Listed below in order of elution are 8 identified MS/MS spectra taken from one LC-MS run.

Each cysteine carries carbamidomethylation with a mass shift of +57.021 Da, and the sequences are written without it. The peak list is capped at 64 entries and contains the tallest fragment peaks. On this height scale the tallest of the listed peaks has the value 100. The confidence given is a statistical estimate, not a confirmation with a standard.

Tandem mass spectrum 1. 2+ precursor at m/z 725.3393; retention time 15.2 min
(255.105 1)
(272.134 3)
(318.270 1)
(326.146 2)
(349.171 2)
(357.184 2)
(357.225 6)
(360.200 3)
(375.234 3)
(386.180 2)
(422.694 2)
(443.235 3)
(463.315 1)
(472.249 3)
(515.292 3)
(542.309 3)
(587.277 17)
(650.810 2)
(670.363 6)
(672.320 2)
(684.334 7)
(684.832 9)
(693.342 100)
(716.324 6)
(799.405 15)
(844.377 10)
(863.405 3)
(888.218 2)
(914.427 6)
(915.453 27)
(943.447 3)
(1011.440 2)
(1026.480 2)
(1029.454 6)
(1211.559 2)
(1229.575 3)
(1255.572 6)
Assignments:
272.134 y2-NH3+
357.225 b3+
360.200 y3+
422.694 b7++
443.235 y4-CH4SO+
472.249 b4+
542.309 y5-CH4SO+
587.277 b5+
670.363 y6-CH4SO+
693.342 precursor-CH4SO++
716.324 b6+
799.405 y7-CH4SO+
844.377 b7+
863.405 y7+
914.427 y8-CH4SO+
915.453 a8+
943.447 b8+
1026.480 b9-CH4SO+
1029.454 y9-CH4SO+
1211.559 b11-CH4SO+
Peptide: ISRDDEQVM[Oxidation]ANR - 0.99
Bond coverage: 7 of 11; Taxon: Leishmania mexicana

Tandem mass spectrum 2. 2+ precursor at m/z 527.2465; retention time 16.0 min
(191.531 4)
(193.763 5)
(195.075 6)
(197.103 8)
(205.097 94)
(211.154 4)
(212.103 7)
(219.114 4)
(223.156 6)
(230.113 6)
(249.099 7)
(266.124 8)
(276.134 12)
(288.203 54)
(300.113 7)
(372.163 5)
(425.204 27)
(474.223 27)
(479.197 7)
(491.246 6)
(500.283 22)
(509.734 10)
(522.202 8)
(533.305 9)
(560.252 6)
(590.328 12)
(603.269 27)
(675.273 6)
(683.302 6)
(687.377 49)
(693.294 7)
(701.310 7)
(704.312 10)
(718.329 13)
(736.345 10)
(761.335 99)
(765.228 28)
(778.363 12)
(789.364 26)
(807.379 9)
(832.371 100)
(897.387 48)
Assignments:
205.097 b2+
212.103 internal-AGT-H2O
219.114 internal-FA
230.113 internal-AGT
276.134 b3+
425.204 y7++
474.223 y3-NH3+
491.246 y3+
603.269 y4-NH3+
704.312 y5-NH3+
761.335 y6-NH3+
778.363 y6+
832.371 y7-NH3+
Peptide: GFAGTECRR - 0.90
Bond coverage: 3 of 8; Taxon: Leishmania mexicana

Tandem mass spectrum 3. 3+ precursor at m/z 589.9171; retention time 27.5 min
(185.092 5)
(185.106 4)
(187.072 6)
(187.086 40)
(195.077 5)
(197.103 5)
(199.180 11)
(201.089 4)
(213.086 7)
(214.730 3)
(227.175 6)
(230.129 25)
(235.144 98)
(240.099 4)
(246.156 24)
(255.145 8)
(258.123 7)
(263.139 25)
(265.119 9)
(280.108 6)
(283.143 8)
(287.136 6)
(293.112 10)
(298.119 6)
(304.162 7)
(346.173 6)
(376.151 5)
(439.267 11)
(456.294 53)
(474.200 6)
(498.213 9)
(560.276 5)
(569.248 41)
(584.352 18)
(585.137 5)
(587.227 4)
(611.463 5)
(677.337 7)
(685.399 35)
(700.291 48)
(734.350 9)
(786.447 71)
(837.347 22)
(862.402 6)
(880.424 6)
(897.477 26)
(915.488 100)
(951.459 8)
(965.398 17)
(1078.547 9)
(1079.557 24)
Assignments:
230.129 a2+
258.123 b2+
498.213 y3+
569.248 y4+
700.291 y5+
837.347 y6+
965.398 y7+
Peptide: AWQTNSDQHMACYR - 0.90
Bond coverage: 6 of 13; Taxon: Leishmania mexicana

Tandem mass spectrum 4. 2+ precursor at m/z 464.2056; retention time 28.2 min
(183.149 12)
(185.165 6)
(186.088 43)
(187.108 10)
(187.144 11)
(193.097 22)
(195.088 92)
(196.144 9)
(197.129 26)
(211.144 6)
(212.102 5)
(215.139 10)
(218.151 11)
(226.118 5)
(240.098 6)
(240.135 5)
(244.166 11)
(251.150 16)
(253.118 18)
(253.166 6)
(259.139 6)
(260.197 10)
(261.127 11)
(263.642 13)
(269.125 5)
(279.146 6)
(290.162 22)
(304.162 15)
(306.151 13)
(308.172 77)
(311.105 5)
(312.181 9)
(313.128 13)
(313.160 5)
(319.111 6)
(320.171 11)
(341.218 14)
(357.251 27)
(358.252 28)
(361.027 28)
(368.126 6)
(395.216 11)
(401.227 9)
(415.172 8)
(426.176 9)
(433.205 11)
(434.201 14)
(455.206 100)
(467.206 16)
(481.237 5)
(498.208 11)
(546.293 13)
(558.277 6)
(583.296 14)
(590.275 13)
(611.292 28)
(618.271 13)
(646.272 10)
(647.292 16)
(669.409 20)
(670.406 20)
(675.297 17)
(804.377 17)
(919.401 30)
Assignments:
195.088 b2+
253.118 y2+
290.162 b3-H2O+
308.172 b3+
368.126 internal-M[Oxidation]YG
455.206 b4+
590.275 a5+
611.292 b6-CH4SO+
618.271 b5+
647.292 a6+
675.297 b6+
Peptide: GHIM[Oxidation]YGYA - 0.99
Bond coverage: 5 of 7

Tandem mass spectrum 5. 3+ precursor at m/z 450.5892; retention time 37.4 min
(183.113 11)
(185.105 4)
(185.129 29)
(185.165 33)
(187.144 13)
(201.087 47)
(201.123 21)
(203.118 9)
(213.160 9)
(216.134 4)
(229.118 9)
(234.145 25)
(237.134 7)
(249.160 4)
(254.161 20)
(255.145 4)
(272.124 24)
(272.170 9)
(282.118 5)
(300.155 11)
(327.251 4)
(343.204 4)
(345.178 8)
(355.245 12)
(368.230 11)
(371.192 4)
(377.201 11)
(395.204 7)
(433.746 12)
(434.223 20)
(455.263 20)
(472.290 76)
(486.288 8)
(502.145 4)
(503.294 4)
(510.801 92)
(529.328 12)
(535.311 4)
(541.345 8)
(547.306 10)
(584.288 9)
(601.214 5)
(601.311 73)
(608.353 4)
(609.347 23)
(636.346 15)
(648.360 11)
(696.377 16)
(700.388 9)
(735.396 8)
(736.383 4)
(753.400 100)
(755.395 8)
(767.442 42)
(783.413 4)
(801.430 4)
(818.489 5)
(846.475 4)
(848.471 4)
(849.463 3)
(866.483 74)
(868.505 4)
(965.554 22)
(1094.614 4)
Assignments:
185.129 b2+
272.124 internal-AAE
282.118 internal-GSH
300.155 internal-AEV
371.192 internal-AAEV
377.201 y7++
395.204 internal-LGSH
433.746 y8++
455.263 y4-NH3+
472.290 y4+
609.347 y5+
696.377 y6+
735.396 y7-H2O+
736.383 y7-NH3+
753.400 y7+
848.471 y8-H2O+
849.463 y8-NH3+
866.483 y8+
965.554 y9+
Peptide: IAAEVLGSHPSLR - 0.99
Bond coverage: 7 of 12; Taxon: Leishmania mexicana

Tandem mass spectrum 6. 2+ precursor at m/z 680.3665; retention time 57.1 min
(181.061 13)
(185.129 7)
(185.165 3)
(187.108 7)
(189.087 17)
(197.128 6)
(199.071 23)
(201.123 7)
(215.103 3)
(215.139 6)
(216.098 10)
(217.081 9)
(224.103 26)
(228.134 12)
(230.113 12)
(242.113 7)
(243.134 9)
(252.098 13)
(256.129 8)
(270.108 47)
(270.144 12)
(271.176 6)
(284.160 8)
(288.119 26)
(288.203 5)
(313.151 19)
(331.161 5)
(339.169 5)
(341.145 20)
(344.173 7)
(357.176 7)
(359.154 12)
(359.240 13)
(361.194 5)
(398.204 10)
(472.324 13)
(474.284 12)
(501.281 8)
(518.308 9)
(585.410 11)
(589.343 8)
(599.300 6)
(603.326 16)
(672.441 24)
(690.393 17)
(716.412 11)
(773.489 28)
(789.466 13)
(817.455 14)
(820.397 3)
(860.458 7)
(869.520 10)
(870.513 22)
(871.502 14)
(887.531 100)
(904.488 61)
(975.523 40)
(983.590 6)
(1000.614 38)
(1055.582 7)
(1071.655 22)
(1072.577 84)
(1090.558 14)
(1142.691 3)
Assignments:
189.087 b2+
256.129 internal-PAS
270.144 b3-H2O+
344.173 y2-NH3+
357.176 internal-PAST
361.194 y2+
474.284 y3+
599.300 internal-PASTLE
603.326 y4+
716.412 y5+
817.455 y6+
904.488 y7+
975.523 y8+
1072.577 y9+
Peptide: STVPASTLEIWR - 0.99
Bond coverage: 9 of 11; Taxon: Leishmania mexicana
Further peaks fit a co-eluting peptide: ESAAINTSLLALR, charge 2, m/z 679.89; its peaks: b2+ 217.081, b3+ 288.119, y2+ 288.203, b4+ 359.154, y3+ 359.240, y4+ 472.324, y5+ 585.410, y6+ 672.441, y7+ 773.489, y8+ 887.531, y9+ 1000.614, y10+ 1071.655, y11+ 1142.691

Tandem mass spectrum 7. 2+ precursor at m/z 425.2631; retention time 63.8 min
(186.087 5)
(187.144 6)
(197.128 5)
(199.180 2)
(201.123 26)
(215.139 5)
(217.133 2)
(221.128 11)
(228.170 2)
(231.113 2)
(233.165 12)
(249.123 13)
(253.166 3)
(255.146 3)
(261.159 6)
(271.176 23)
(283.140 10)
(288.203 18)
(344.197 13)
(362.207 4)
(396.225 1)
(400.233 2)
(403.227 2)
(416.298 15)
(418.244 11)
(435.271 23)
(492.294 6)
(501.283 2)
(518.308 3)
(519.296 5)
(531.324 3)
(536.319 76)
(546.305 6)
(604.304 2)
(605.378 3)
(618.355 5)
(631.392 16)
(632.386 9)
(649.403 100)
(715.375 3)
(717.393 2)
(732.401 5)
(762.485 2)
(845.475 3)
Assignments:
187.144 internal-LT-CO
197.128 internal-LT-H2O
201.123 b2+
215.139 internal-LT
221.128 internal-TF-CO
231.113 internal-TF-H2O
233.165 internal-FL-CO
249.123 internal-TF
261.159 internal-FL
271.176 y2-NH3+
288.203 y2+
344.197 internal-LTF-H2O
362.207 internal-LTF
418.244 y3-NH3+
435.271 y3+
518.308 y4-H2O+
519.296 y4-NH3+
536.319 y4+
631.392 y5-H2O+
649.403 y5+
762.485 y6+
Peptide: SLLTFLR - 0.99
Bond coverage: 5 of 6; Taxon: Leishmania mexicana
Further peaks fit a co-eluting peptide: FPGQLNSDLRK, charge 3, m/z 425.57; its peaks: y3+ 416.298, y4+ 531.324, y5+ 618.355, y6+ 732.401

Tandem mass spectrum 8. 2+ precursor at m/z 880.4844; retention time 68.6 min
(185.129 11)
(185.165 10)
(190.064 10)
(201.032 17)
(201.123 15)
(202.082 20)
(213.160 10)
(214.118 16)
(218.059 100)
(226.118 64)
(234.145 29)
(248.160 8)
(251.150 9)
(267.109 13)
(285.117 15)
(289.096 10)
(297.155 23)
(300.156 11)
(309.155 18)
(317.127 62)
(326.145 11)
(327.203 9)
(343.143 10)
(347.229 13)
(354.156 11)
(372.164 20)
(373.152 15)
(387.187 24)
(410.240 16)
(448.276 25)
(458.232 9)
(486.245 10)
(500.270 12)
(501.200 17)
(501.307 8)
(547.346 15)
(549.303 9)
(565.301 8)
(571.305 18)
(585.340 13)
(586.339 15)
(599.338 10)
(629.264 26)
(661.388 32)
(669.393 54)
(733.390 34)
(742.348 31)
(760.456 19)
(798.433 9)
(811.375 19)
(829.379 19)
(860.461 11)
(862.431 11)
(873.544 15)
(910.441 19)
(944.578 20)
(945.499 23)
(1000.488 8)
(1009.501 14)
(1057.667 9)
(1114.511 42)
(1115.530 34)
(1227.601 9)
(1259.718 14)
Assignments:
190.064 a2+
218.059 b2+
234.145 y2+
300.156 internal-DIA
317.127 b3+
327.203 internal-LVN
347.229 y3+
387.187 internal-LASD
448.276 y4+
547.346 y5+
661.388 y6+
760.456 y7+
873.544 y8+
944.578 y9+
1057.667 y10+
1259.718 y12+
Peptide: GCVLASDIALVNVTISK - 0.99
Bond coverage: 12 of 16; Taxon: Leishmania mexicana
Further peaks fit a co-eluting peptide: AYHEQLSVADITNSVFEPAGM[Oxidation]LTK, charge 3, m/z 879.77; its peaks: y2+ 248.160, b3+ 372.164, y5+ 565.301, b5+ 629.264, y7+ 733.390, b6+ 742.348, b7+ 829.379, y8+ 862.431, y9+ 1009.501, b10+ 1114.511, b11+ 1227.601

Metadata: Organism(s): Leishmania mexicana MHOM/GT/2001/U1103. Experimental condition: strain: MHOM/GT/2001/U1103 Cas9 T7; material: flagellar skeletons (axonemes) of promastigotes; genotype: parental (Cas9 T7); extract: detergent- and salt-insoluble flagellar skeleton fraction. Proteolysis was carried out with trypsin. The instrument in this experiment was Q Exactive; ions were fragmented by HCD.